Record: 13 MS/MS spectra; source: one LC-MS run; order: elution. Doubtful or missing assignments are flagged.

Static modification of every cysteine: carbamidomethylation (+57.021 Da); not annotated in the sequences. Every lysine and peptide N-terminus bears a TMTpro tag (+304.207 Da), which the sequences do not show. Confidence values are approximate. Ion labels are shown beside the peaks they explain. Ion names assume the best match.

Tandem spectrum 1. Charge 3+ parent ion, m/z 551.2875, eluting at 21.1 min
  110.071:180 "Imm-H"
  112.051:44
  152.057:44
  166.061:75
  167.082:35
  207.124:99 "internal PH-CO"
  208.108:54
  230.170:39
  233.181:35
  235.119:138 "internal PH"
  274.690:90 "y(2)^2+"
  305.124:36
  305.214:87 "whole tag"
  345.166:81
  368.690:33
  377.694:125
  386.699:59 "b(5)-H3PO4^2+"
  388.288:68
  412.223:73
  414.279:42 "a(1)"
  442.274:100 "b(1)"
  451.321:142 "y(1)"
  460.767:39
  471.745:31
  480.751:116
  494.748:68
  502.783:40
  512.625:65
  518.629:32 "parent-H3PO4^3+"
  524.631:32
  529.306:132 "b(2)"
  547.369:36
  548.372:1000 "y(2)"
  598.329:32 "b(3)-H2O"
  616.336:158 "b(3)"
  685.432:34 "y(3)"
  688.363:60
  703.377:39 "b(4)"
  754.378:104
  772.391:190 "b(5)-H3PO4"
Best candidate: HSSSS(ph)PHPK
Certainty: 95%
Mass error: +1.8 ppm
Observed mass: 1650.841 Da

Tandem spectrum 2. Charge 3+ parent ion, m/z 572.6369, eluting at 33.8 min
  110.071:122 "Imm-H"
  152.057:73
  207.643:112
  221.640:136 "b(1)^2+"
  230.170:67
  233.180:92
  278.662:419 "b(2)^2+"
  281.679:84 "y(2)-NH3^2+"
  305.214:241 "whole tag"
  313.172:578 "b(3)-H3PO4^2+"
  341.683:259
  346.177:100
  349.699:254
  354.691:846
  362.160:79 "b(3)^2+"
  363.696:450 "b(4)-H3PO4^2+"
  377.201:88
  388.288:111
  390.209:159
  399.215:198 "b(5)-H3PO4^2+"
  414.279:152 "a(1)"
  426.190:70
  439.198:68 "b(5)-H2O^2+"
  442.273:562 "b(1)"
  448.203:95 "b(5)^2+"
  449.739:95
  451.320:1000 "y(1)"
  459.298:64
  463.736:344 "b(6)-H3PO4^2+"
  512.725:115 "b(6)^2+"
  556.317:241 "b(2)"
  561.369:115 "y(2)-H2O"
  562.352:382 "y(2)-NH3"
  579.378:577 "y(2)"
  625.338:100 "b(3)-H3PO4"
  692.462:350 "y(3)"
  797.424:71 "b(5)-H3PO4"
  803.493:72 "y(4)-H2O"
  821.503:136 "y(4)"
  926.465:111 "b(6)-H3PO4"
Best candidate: HNS(ph)TAELQK
Certainty: 99%
Mass error: -0.7 ppm
Observed mass: 1714.889 Da

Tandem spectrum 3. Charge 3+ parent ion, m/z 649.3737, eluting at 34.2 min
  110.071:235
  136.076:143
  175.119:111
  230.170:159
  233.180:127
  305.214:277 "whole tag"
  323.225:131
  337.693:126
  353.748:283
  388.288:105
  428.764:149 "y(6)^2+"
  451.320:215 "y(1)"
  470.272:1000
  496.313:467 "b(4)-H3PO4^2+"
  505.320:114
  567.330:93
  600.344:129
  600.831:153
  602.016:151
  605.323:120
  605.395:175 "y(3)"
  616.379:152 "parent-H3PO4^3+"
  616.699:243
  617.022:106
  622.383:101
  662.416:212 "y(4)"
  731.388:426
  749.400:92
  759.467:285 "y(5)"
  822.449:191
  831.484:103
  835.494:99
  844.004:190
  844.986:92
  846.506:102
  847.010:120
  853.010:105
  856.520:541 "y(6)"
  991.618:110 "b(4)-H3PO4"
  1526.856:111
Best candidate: GKQS(ph)PPGPGK selected as M+1
Certainty: 99%
Observed mass: 1945.099 Da (M+1 peak)

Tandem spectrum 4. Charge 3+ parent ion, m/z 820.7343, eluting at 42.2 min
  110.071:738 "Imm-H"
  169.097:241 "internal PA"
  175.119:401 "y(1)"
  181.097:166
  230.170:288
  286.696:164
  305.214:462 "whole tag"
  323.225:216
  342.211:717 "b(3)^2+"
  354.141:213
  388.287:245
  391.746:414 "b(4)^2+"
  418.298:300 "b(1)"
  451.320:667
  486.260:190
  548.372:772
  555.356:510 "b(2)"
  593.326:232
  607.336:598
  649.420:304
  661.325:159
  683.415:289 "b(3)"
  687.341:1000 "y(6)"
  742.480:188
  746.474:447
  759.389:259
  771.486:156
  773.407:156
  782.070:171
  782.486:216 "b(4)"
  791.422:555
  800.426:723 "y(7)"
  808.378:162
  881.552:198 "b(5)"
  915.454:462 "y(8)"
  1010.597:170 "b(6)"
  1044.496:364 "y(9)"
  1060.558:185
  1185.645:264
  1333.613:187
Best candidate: LHQVVETS(ph)HEDLPASQER selected as M+1
Certainty: 70%
Not ruled out: LHQVVET(ph)SHEDLPASQER selected as M+1, probability 30%
Observed mass: 2459.181 Da (M+1 peak)

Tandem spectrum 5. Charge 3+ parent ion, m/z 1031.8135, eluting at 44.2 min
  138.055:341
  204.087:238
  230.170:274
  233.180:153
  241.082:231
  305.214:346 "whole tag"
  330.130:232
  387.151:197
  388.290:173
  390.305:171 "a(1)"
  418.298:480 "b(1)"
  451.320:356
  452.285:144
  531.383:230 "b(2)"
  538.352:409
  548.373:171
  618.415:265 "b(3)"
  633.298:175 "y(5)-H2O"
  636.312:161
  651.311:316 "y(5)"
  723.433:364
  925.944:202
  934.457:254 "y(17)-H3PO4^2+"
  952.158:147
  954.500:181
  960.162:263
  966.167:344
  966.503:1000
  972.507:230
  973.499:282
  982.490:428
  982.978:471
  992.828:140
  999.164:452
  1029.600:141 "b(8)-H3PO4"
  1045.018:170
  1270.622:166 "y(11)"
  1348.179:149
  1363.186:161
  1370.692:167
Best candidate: IISPGSST(ph)PSSTRS(ph)PPPGRDESYPR selected as M+1
Certainty: 30%
Not ruled out: IISPGS(ph)STPSSTRS(ph)PPPGRDESYPR selected as M+1, probability 20%; IISPGSS(ph)TPSSTRS(ph)PPPGRDESYPR selected as M+1, probability 10%
Observed mass: 3092.419 Da (M+1 peak)

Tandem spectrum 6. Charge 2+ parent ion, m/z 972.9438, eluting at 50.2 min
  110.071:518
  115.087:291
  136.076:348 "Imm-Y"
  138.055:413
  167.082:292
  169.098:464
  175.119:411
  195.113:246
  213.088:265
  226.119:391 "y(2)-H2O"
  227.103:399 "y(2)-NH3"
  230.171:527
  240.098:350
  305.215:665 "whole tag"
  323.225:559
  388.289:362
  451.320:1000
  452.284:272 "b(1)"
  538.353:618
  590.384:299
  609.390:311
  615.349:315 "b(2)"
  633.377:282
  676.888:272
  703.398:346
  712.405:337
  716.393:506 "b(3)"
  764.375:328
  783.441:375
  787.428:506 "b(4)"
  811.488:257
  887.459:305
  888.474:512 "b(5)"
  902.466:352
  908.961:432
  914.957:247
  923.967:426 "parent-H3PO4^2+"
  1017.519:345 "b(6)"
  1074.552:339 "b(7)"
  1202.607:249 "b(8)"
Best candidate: FYTATEGQY(ph)QQQP
Certainty: 99%
Mass error: +5.3 ppm
Observed mass: 1943.873 Da

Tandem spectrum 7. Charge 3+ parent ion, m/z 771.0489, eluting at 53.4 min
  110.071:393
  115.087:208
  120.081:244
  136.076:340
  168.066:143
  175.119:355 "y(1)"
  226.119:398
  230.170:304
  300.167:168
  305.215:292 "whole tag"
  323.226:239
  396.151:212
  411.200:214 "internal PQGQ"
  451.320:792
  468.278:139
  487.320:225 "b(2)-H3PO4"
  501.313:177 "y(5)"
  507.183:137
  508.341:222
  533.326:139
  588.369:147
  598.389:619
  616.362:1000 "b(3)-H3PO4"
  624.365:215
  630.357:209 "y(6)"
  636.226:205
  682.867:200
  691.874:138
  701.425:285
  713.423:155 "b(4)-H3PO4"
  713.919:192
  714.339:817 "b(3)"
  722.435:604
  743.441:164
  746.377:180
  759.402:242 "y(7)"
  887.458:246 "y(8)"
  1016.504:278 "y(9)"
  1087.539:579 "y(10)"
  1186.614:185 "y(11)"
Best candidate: S(ph)LEPQGQVAEQEEAAALR selected as M+1
Certainty: 98%
Observed mass: 2310.125 Da (M+1 peak)

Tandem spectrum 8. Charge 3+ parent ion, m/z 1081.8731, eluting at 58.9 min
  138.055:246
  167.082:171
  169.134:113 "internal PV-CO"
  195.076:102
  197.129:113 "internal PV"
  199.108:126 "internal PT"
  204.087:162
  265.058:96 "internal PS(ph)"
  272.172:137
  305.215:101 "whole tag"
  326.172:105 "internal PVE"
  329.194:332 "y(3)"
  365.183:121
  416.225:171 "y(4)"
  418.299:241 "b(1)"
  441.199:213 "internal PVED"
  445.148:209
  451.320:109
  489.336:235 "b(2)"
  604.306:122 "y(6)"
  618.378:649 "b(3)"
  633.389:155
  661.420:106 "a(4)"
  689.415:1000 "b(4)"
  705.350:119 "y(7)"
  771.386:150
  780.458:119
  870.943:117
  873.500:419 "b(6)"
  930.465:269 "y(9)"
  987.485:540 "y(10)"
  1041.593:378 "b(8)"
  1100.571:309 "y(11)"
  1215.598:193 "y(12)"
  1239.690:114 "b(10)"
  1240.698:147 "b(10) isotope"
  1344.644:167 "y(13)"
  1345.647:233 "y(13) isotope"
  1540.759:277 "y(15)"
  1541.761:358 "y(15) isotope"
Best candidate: LAEAPSPAPTPS(ph)PTPVEDLGPQTSTSPGR selected as M+2
Certainty: 60%
Not ruled out: LAEAPSPAPTPSPT(ph)PVEDLGPQTSTSPGR selected as M+2, probability 40%
Observed mass: 3242.597 Da (M+2 peak)

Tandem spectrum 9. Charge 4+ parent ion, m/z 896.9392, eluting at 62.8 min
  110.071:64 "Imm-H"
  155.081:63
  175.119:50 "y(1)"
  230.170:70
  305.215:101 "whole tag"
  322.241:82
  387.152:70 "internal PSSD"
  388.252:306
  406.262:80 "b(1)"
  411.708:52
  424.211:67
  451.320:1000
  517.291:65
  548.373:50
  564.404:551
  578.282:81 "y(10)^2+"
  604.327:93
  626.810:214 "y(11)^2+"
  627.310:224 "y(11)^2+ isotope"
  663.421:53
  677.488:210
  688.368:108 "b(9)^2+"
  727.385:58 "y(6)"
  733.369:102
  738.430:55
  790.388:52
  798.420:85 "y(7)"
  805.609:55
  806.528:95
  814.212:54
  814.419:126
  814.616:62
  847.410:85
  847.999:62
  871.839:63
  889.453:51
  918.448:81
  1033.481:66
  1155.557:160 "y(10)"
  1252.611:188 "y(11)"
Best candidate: TPPRDLPT(ph)IPGVTSPSSDEPPMEASQSHLR selected as M+1
Certainty: 20%
Not ruled out: TPPRDLPTIPGVTS(ph)PSSDEPPMEASQSHLR selected as M+1, probability 15%; T(ph)PPRDLPTIPGVTSPSSDEPPMEASQSHLR selected as M+1, probability 15%
Observed mass: 3583.728 Da (M+1 peak)

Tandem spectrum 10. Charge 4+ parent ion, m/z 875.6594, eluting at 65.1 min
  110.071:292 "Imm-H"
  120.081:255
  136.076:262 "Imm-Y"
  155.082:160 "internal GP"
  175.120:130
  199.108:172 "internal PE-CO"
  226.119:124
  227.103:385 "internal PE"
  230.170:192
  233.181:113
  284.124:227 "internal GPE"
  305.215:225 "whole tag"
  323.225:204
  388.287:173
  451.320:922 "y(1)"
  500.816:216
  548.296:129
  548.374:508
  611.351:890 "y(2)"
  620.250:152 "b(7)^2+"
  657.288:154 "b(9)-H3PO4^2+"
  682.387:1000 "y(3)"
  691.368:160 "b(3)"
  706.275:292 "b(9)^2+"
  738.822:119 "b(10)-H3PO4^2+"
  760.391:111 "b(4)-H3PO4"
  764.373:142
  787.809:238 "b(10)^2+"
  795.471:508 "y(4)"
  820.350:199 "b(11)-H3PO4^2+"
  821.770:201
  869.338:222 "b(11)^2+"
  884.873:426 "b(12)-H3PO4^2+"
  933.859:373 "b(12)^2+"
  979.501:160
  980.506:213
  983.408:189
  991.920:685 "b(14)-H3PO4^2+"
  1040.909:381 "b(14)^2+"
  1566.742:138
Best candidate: DRDS(ph)HEDGDYYEVDINGPEILACK selected as M+1
Certainty: 85%
Not ruled out: DRDS(ph)HEDGDYYEVDIN(deam)GPEILACK, probability 10%
Observed mass: 3498.608 Da (M+1 peak)

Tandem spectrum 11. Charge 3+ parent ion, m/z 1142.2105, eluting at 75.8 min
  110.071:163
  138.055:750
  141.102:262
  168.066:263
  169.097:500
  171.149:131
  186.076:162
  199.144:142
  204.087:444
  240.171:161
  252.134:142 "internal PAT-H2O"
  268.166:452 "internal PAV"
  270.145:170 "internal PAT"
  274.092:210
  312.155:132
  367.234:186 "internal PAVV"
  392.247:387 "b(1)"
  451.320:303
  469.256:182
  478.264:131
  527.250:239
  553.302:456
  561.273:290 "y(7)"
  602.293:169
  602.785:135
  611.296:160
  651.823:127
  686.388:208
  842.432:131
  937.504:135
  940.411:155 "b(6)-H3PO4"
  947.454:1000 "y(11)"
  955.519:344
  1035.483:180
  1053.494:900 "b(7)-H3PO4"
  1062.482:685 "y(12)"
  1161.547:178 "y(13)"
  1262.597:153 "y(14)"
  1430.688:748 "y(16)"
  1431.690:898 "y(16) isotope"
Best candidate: SPS(ph)QSS(ph)LPAVVVETFPATVN(deam)GTVEGGSGAGR selected as M+1
Certainty: 90%
Observed mass: 3423.610 Da (M+1 peak)

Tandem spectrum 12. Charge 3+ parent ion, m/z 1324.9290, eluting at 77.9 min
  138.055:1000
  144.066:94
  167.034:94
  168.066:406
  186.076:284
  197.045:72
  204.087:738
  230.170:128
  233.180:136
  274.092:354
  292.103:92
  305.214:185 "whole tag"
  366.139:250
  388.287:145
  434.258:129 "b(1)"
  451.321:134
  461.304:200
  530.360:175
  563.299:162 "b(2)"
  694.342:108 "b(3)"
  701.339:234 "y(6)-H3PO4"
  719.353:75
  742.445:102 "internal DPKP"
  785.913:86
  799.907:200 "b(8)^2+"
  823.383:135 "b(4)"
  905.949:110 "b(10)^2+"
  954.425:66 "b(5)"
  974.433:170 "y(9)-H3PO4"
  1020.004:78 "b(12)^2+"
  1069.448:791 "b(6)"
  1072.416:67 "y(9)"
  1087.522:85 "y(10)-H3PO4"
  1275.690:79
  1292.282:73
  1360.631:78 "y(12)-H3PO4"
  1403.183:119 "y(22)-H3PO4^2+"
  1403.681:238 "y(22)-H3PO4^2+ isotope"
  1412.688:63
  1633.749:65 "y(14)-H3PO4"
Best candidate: EEMEMDPKPDLDSDSWCLLGTDSCRPS(ph)L selected as M+1
Certainty: 40%
Not ruled out: EEMEMDPKPDLDSDSWCLLGTDS(ph)CRPSL selected as M+1, probability 40%; EEMEMDPKPDLDSDSWCLLGT(ph)DSCRPSL selected as M+1, probability 20%
Observed mass: 3971.765 Da (M+1 peak)

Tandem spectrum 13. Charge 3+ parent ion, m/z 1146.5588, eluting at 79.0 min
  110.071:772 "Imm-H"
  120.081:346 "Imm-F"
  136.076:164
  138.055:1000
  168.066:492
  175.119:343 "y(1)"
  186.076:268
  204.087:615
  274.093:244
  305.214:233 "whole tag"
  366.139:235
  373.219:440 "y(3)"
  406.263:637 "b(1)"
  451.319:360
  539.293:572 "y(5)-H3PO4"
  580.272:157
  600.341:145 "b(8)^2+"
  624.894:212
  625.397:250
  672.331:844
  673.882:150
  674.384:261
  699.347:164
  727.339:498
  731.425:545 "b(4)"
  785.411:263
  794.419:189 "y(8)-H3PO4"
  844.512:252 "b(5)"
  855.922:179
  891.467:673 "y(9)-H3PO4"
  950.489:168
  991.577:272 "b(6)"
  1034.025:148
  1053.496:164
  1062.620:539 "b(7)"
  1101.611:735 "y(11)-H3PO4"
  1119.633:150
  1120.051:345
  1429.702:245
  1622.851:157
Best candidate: TPLDLFAHFGPEPGDHSDPLPPSAPS(ph)PTR selected as M+1
Certainty: 90%
Observed mass: 3436.655 Da (M+1 peak)

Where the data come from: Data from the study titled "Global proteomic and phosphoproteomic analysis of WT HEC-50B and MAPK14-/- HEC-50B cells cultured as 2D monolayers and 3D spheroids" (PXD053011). Sampled organism(s): Homo sapiens. The study asks how 3D spheroid culture, which mimics malignant peritoneal effusion, changes the proteome and phosphoproteome of high grade endometrial carcinoma cells, and whether the kinase MAPK14 (p38a) is needed for these changes. Wild type and MAPK14 knockout HEC-50B cells were grown as 2D monolayers or 3D spheroids for 12 days in biological triplicate, then TMTpro 16plex labelled and pooled. These runs are the phosphopeptide-enriched fractions of the pooled plex. Sample conditions: strain: HEC-50B; material: cells; time: 12 days culture; extract: phosphopeptides (Fe-NTA enrichment); mixed conditions: wild type and MAPK14 knockout, 2D monolayer and 3D spheroid; fraction: 2. The digesting enzyme was trypsin. Instrument: Orbitrap Exploris 480; fragmentation: HCD.